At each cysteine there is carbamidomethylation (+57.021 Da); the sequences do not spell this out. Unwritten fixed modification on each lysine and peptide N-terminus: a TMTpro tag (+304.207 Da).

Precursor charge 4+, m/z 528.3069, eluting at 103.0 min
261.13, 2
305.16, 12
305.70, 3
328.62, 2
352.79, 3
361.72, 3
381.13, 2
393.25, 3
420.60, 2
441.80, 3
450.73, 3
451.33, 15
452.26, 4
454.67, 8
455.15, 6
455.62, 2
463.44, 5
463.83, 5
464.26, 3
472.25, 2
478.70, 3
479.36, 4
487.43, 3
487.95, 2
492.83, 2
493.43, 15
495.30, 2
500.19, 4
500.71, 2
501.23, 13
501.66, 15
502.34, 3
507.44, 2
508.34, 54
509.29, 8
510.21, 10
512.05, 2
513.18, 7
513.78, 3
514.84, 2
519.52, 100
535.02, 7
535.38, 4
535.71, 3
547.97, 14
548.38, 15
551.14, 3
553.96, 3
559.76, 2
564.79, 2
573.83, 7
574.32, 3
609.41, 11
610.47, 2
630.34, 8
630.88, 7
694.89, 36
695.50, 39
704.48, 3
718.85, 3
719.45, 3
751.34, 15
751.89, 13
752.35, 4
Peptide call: HTLEDVFLELTGK
Reliability: 99%
Lower-ranked matches: nothing close
Chemical formula: C84[13C]14H158N18[15N]4O28
Calculated mass: 2109.1967 Da
Error: +0.8 ppm
Bonds covered: 5 of 12
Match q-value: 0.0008
Source protein: ABC-type xenobiotic transporter (KY5_1850, A0A291Q5Q5)
Residues: 291-303
Organism: Streptomyces formicae
Peak annotations:
y3²⁺	305.16
y1	451.33
y1 M+1	452.26
y2	508.34
y2 M+1	509.29
y3	609.41
y3 M+1	610.47
b8²⁺	630.34
b9²⁺	694.89
y4-H2O	704.48
b10²⁺	751.34

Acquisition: Sample organism: Streptomyces formicae. Conditions of this sample: material: whole-cell biomass; medium: SFM agar; time: 5 days growth. The protease here was trypsin. Precursors were fragmented using CID; instrument: Orbitrap Eclipse. Expect fragment mass errors of up to 0.5 m/z.